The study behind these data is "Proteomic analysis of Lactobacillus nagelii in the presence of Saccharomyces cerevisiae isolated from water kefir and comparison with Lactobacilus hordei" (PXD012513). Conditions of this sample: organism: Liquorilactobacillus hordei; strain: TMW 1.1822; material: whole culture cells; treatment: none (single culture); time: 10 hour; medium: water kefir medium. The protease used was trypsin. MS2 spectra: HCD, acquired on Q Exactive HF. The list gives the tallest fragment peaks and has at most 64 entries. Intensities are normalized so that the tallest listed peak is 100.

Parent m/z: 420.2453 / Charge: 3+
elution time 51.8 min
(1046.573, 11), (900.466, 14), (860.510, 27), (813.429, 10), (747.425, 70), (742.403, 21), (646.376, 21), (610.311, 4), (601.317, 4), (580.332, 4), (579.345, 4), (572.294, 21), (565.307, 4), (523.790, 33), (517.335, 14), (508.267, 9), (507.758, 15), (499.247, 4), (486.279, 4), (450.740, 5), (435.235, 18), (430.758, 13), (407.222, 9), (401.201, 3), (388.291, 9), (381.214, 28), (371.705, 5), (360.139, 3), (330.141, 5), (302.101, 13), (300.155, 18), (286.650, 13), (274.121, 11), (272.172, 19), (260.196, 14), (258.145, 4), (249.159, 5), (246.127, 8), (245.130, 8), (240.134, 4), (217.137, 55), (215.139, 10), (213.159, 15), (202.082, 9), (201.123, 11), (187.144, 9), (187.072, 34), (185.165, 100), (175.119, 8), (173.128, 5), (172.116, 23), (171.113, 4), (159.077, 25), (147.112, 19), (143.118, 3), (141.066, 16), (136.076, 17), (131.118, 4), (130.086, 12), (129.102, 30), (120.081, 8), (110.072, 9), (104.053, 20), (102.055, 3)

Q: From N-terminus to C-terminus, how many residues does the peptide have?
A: It has 11 residues.

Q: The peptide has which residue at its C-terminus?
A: Lysine, symbol K.

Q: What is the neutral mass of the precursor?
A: The expression (m/z − 1.00728) × 3 evaluates to 1257.714 Da.

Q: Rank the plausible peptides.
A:
1) VIGEITEEKLK (high, 99%)

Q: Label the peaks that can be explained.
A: a2 (185.165), y6 (747.425), internal GE (187.072), y9++ (523.790), y1-H2O (129.102), b4-H2O (381.214), y7 (860.510), internal GE-CO (159.077), b7 (742.403), y5 (646.376), y1 (147.112), internal IGE (300.155), b2 (213.159), y2 (260.196), y4 (517.335), y7++ (430.758), y1-NH3 (130.086), y9 (1046.573), internal IT (215.139), internal IT-CO (187.144), y3 (388.291), internal IG (171.113), y8-H2O++ (486.279), internal EK-H2O (240.134), internal EK (258.145), y10++ (580.332), internal TEE (360.139), internal IG-CO (143.118), internal GEIT (401.201), imm. E (102.055)

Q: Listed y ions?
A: y1, y2, y3, y4, y5, y6, y7, y9 and y10.

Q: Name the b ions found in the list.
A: b2 and b7.

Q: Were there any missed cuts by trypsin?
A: 1 missed: after K9.

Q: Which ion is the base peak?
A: Ion a2 is the peak at m/z 185.165: the first 2 residues (VI), charge 1+, minus CO.